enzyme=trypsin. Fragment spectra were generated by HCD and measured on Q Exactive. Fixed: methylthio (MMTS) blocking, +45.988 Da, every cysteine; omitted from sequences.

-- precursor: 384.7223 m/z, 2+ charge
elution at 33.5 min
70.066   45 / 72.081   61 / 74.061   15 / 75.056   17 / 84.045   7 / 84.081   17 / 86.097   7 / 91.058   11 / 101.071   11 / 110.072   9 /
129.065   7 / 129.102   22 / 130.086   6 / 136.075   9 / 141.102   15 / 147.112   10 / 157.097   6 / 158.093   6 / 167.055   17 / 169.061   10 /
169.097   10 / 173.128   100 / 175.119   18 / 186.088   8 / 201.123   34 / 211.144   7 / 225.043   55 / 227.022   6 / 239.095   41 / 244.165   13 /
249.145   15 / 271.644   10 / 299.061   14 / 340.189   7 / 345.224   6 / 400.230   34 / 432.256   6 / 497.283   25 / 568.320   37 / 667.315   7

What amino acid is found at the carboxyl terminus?
Arginine, symbol R.

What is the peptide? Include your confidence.
1. TVAPPGAR (98%)

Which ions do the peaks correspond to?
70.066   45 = imm. P / 72.081   61 = imm. V / 74.061   15 = a(1) / 75.056   17 = ? / 84.045   7 = ? / 84.081   17 = ? / 86.097   7 = ? / 91.058   11 = ? / 101.071   11 = internal GA-CO / 110.072   9 = ? /
129.065   7 = internal GA / 129.102   22 = ? / 130.086   6 = ? / 136.075   9 = ? / 141.102   15 = internal AP-CO / 147.112   10 = ? / 157.097   6 = ? / 158.093   6 = y(1)-NH3 / 167.055   17 = ? / 169.061   10 = ? /
169.097   10 = internal AP / 173.128   100 = a(2) / 175.119   18 = y(1) / 186.088   8 = ? / 201.123   34 = b(2) / 211.144   7 = ? / 225.043   55 = ? / 227.022   6 = ? / 239.095   41 = ? / 244.165   13 = a(3) /
249.145   15 = y(5)^2 / 271.644   10 = ? / 299.061   14 = ? / 340.189   7 = ? / 345.224   6 = ? / 400.230   34 = y(4) / 432.256   6 = ? / 497.283   25 = y(5) / 568.320   37 = y(6) / 667.315   7 = ?

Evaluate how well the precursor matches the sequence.
That is an error of +1.4 ppm, since the calculated m/z is 384.7218.

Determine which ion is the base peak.
Assignment for m/z 173.128: a(2), i.e. the first 2 residues (TV), charge 1+, minus CO.

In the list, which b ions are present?
b2.

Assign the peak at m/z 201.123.
The annotation at m/z 201.123 is b(2), which stands for the first 2 residues (TV), charge 1+.